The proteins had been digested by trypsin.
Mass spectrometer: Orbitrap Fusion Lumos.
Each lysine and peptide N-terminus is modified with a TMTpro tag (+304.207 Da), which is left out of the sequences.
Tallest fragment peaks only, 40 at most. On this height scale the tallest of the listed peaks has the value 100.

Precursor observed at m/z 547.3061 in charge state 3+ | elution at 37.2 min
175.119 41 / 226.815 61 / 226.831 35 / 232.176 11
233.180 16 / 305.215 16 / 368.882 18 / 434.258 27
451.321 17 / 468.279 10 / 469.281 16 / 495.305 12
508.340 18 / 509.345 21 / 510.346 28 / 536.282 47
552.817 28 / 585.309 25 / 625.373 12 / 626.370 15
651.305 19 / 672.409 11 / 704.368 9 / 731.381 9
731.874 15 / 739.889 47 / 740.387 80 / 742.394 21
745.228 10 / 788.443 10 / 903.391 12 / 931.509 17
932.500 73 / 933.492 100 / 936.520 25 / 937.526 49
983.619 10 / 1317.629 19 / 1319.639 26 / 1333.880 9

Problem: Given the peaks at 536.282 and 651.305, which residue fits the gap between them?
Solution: Subtraction gives 115.023, which matches the residue mass of aspartate (D) (115.027).

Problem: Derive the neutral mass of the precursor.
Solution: 1638.896 Da, which is the difference m/z − 1.00728 multiplied by 3.

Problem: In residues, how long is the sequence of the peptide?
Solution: Number of residues: 8.

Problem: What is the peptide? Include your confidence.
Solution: KHDDFVDR
How sure: strong, 95%
Other possibilities: none in contention

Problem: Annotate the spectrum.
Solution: 175.119 = y1, 536.282 = y4, 651.305 = y5, 903.391 = y7, 495.305 = b3++, 552.817 = b4++, 305.215 = tag ion

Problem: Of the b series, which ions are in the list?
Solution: b3 and b4.

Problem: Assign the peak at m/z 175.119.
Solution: m/z 175.119 is labelled y1, which refers to the last residue (R), charge 1+.

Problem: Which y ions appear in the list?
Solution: y1, y4, y5 and y7.